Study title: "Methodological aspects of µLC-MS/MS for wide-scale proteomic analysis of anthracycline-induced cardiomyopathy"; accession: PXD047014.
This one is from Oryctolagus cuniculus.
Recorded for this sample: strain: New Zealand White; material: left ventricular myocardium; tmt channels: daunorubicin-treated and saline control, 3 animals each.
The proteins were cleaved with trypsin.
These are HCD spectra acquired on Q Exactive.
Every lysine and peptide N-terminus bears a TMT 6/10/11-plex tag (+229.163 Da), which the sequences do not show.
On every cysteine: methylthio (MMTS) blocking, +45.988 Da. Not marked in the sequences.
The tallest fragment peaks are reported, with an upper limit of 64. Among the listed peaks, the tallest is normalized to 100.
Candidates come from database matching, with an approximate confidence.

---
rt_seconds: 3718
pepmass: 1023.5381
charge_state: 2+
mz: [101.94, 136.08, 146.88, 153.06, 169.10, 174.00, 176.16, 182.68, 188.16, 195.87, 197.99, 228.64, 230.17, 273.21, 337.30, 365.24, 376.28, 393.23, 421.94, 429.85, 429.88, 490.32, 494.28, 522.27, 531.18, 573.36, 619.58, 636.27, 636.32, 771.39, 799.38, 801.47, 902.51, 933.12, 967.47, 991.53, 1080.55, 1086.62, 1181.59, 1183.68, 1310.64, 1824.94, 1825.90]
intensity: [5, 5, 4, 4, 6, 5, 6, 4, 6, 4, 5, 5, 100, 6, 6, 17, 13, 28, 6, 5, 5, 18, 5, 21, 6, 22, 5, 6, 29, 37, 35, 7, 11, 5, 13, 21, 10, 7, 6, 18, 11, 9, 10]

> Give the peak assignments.
y_1 +K 376.28
y_2 +N 490.32
b_1 +Y 393.23
b_2 +E 522.27
b_4 +GG 636.32
b_5 +Y 799.38
b_7 +PA 967.47
b_8 +L 1080.55
b_9 +T 1181.59
b_10 +E 1310.64
y_3-CH4SO 573.36
y_5-CH4SO 801.47
y_6-CH4SO 902.51
y_8-CH4SO 1086.62
y_9-CH4SO 1183.68
a_1 365.24
a_2 494.28
a_5 771.39
p-CH4SO 2+ 991.53
immonium Y 136.08
whole tag 230.17

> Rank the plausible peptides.
#1 YEGGYPALTEVM[+15.9949]NK, probability 99%

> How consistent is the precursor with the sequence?
Calculation gives m/z 1023.5345, hence an error of +3.5 ppm.

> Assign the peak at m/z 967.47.
The identity of the m/z 967.47 peak is b_7: the first 7 residues (YEGGYPA), charge 1+.